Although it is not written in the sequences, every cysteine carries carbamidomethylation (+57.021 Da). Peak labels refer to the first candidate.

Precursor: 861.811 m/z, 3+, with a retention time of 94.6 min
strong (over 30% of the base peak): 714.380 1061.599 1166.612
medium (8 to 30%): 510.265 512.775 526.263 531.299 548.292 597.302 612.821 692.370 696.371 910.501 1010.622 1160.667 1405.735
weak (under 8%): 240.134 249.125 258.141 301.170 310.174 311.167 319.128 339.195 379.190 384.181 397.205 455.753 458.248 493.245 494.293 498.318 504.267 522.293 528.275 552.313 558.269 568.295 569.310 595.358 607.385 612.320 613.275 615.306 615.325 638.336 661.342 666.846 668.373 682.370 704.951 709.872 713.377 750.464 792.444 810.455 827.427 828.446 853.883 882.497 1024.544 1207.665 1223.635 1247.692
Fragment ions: y2 at 310.174; int PVN at 311.167; b4-H2O at 379.190; b4 at 397.205; y4 at 494.293; int PVNAAG at 510.265; y10-H2O^2 at 522.293; b5-H2O at 526.263; y10^2 at 531.299; b6-H2O at 597.302; y5 at 607.385; b6 at 615.306; b7-H2O at 696.371; b7 at 714.380; y17-H2O^2 at 828.446; b9 at 910.501; b10 at 1024.544; y10 at 1061.599; y11 at 1160.667; b12 at 1166.612; b13 at 1223.635; y12 at 1247.692; b15-H2O at 1405.735
Candidate peptides:
* EPGIFAVPVNAAGLSVPQSAALALYK - very high
Modifications: none
Chemical formula: C120H191N29O34
Theoretical neutral mass: 2582.4108 Da
Intensity explained: 60%
Bonds covered: 13 of 25
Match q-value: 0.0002

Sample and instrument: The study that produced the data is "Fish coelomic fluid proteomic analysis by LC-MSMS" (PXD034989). The digesting enzyme was trypsin. MS/MS acquired on timsTOF Pro.